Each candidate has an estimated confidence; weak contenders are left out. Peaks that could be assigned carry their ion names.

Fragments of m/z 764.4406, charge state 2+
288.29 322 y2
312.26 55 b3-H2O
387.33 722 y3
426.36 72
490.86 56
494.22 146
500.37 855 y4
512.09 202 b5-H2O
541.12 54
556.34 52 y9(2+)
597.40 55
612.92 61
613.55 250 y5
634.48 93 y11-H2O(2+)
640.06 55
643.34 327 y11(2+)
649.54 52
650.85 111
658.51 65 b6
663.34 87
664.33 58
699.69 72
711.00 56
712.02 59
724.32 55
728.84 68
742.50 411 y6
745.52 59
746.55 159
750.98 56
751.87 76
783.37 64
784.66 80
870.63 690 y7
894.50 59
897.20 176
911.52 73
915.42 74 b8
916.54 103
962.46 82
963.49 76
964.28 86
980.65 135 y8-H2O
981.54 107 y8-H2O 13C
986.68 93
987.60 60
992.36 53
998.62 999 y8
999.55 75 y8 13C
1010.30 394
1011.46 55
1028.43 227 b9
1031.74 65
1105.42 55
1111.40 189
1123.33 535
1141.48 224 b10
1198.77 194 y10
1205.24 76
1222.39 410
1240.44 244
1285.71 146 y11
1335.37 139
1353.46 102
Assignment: ELSSLQQEIIVLR (confidence 99%)
Calculated monoisotopic mass: 1526.8668 Da
Explained intensity: 57%
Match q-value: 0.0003
Source protein: Uncharacterized protein (OsJ_08332, B9F2X6)
Location: 1096-1108
Organism: Oryza sativa
Observed mass: 1526.867 Da
Residues whose order the peaks leave open: E1-L2, L12-R13

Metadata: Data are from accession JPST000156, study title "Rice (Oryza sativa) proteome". The sample is from Oryza sativa. Recorded for this sample: material: undifferentiated cultured cells; extract: tryptic digest. Proteins were cut into peptides with trypsin. Which instrument? LTQ Orbitrap. Low-resolution MS/MS; allow 0.5 m/z on fragment masses.